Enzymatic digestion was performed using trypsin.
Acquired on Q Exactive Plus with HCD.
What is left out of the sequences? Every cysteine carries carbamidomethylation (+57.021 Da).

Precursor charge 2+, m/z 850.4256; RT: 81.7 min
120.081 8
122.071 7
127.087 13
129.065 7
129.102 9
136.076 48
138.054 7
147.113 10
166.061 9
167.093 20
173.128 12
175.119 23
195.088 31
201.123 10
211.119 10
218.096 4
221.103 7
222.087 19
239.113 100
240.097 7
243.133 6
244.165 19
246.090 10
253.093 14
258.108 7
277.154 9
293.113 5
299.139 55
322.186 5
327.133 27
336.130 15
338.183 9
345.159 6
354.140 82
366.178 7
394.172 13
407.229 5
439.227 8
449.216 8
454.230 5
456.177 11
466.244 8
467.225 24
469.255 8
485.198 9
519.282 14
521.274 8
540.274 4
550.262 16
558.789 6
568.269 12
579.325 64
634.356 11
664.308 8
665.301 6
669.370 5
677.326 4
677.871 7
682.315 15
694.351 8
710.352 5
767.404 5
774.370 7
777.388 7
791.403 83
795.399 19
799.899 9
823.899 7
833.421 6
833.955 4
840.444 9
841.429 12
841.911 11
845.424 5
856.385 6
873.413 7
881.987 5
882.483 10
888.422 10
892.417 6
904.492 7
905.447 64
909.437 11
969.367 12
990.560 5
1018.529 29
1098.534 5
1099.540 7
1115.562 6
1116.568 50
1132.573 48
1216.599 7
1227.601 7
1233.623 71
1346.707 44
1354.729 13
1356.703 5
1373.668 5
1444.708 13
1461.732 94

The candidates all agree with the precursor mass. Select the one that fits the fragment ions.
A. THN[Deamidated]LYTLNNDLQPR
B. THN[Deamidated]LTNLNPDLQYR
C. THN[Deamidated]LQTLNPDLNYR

Final answer: B, THN[Deamidated]LTNLNPDLQYR. Matches (b and y ions) = 8 for A, 20 for B and 11 for C.

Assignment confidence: 0.99
Explained peaks:
136.076	Y immonium
175.119	y1
211.119	a2
221.103	b2-H2O
239.113	b2
253.093	internal HN[Deamidated]
336.130	b3-H2O
338.183	y2
354.140	b3
366.178	internal HN[Deamidated]L
439.227	a4
449.216	b4-H2O
454.230	internal PDLQ
466.244	y3
467.225	b4
540.274	a5
550.262	b5-H2O
568.269	b5
579.325	y4
664.308	b6-H2O
677.326	y5-NH3
682.315	b6
694.351	y5
767.404	a7
774.370	y6-NH3
777.388	b7-H2O
791.403	y6
795.399	b7
799.899	y13^2+
841.911	prec-NH3^2+
888.422	y7-NH3
892.417	b8-NH3
905.447	y7
909.437	b8
1018.529	y8
1132.573	y9
1216.599	b11-H2O
1233.623	y10
1346.707	y11
1444.708	y12-NH3
1461.732	y12